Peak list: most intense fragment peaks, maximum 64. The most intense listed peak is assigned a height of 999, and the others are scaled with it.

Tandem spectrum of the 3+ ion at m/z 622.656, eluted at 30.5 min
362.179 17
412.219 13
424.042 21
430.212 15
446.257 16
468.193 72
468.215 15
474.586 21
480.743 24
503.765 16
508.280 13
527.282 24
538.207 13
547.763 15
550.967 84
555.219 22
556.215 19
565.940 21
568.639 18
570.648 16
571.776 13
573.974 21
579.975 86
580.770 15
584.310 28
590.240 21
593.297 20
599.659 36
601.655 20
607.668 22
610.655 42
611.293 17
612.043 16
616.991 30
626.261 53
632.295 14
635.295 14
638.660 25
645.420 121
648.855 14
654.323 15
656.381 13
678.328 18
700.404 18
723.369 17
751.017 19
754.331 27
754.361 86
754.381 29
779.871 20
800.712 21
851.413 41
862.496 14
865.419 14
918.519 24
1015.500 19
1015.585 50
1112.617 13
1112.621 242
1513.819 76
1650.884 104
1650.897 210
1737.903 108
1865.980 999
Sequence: [Carbamidomethyl]-ASHDSAKPPGSEPILFR
P(correct): 0.55
Not ruled out: ASH[Carbamidomethyl]DSAKPPGSEPILFR - 0.25
Too few site-determining ions to place the modification firmly.
Protein's organism: Arabidopsis thaliana
Assigned peaks for the first candidate: y5 645.420, y8 +GSE 918.519, y9 +P 1015.585, y9 2+ 508.280, y10 +P 1112.617, y12 2+ +AK 656.381, y14 +DS 1513.819, y15 +H 1650.884, y15 3+ 550.967, y16 +S 1737.903, y16 3+ 579.975, b4 468.193, b5 +S 555.219, b6 +A 626.261, b7 +K 754.361, b8 +P 851.413, b12 2+ 611.293, p-NH3 3+ 616.991, p 1865.980, int PPGSE 468.215

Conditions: Sample: Arabidopsis thaliana. Sample conditions: material: seedlings; time: 10 days; extract: anti-GFP immunoprecipitation. Cleaved with trypsin. Spectra were recorded on timsTOF Pro using CID fragmentation.